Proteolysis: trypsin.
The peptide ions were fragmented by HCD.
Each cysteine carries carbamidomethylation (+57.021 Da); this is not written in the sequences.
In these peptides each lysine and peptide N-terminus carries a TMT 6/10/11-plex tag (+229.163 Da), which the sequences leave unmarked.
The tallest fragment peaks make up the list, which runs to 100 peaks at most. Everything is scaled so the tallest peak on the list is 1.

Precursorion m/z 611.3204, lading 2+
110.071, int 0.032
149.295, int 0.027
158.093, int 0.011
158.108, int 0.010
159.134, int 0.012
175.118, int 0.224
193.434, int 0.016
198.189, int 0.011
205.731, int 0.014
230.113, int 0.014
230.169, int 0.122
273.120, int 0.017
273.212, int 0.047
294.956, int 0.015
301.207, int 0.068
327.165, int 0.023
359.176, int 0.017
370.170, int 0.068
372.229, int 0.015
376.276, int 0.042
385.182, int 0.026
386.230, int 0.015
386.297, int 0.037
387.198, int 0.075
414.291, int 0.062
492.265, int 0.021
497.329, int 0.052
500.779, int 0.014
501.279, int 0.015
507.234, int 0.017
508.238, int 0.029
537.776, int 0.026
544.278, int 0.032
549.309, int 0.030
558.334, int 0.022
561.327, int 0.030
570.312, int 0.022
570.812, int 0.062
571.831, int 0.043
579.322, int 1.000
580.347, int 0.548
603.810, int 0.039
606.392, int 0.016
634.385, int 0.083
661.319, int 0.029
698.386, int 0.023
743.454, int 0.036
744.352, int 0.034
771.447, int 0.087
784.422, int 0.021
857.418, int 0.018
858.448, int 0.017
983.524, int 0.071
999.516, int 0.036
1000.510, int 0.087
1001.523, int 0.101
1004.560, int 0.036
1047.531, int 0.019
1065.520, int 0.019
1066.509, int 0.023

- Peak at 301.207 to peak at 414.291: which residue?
  The spacing of 113.084 matches leucine or isoleucine (L/I), whose residue mass is 113.084.

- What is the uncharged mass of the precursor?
  With 1.00728 as the proton mass, (m/z − 1.00728) × 2 = 1220.626 Da.

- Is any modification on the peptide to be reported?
  Affirmative: oxidation on M3.

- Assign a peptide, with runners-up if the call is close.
  1. ALM[Oxidation]HHPDR	99%

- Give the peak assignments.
  175.118 is y1; 387.198 is y3; 661.319 is y5; 301.207 is b1; 414.291 is b2; 561.327 is b3; 698.386 is b4; 1047.531 is b7; 158.093 is y1-NH3; 273.120 is y2-NH3; 370.170 is y3-NH3; 507.234 is y4-NH3; 744.352 is y6-CH4SO; 497.329 is b3-CH4SO; 634.385 is b4-CH4SO; 771.447 is b5-CH4SO; 983.524 is b7-CH4SO; 273.212 is a1; 386.297 is a2; 579.322 is parent-CH4SO^2; 110.071 is imm(H); 230.169 is intact tag

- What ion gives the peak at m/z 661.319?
  The ion observed at m/z 661.319 is y5. It represents the last 5 residues (HHPDR), charge 1+.

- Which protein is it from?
  DnaJ homolog subfamily C member 7 (DNAJC7, Q99615, Homo sapiens), residues 405 to 412; the same sequence is also encoded elsewhere (other genes: 1).

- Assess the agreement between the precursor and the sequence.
  The calculated m/z comes out at 611.3216, for an error of -2.0 ppm.

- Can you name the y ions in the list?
  y1, y3 and y5.